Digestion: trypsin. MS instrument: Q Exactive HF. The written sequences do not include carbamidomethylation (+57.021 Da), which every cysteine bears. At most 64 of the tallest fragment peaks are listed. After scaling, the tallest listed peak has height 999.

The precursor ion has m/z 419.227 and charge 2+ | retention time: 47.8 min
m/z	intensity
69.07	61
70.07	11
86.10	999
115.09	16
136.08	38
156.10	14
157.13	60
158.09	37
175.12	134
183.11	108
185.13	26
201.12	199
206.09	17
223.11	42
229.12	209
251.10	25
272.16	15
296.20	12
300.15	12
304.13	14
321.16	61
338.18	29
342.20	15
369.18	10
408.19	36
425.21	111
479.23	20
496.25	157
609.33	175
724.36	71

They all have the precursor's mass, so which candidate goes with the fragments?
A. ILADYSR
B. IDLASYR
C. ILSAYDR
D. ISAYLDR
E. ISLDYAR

Answer: B
Looking at matched b and y ions, we get 3 for A, 8 for B, 2 for C, 4 for D and 3 for E.

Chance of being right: 0.99
Peak annotations: 86.10 imm. L/I, 136.08 imm. Y, 158.09 y1-NH3, 175.12 y1, 185.13 int. LA, 201.12 a2, 223.11 int. SY-CO, 229.12 b2, 251.10 int. SY, 272.16 int. LAS, 300.15 int. DLA, 321.16 y2-NH3, 338.18 y2, 342.20 b3, 408.19 y3-NH3, 425.21 y3, 479.23 y4-NH3, 496.25 y4, 609.33 y5, 724.36 y6